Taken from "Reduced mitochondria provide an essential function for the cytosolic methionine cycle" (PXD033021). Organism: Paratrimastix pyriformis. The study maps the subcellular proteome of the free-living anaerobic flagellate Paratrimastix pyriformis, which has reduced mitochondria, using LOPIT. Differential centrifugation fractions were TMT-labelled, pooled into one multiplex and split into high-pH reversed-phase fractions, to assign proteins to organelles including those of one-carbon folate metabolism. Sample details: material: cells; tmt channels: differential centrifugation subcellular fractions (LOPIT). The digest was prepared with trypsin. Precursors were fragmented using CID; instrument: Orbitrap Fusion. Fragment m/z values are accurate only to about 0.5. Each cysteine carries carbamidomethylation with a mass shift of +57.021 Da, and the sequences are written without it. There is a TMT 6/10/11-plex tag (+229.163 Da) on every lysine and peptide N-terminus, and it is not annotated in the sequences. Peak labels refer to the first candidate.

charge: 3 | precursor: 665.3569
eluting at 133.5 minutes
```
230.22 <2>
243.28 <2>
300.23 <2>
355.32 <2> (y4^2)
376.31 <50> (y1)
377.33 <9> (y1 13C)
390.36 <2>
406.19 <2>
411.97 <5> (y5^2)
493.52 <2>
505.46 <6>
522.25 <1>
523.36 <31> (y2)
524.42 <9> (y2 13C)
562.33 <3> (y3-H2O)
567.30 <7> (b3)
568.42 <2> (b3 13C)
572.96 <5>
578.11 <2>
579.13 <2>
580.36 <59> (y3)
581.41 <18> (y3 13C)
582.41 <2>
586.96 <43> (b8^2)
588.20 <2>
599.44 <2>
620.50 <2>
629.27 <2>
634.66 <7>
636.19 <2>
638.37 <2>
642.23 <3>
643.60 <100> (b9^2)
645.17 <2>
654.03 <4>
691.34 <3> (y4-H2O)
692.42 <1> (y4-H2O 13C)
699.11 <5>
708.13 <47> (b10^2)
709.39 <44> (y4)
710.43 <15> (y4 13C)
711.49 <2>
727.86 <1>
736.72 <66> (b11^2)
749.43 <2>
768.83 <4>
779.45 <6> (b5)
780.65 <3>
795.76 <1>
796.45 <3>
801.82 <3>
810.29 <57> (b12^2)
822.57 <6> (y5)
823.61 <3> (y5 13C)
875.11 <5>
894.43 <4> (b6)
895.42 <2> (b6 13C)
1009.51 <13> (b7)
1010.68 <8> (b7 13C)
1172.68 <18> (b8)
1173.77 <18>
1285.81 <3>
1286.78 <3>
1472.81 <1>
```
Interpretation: SSYVLDDYIEGFK, confident, 99%
PTMs: only the fixed ones; Elemental formula: C87[13C]8H142N16[15N]2O28; Intensity explained: 85%; Backbone bonds with an ion: 9 of 12; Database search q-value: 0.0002; Protein: Actin-binding protein F (PAPYR_115, A0ABQ8UXR4); Residues: 326-338; Taxon: Paratrimastix pyriformis; Neutral mass: 1993.049 Da; Order not fixed by the main ion series: S1-Y3, V4-L5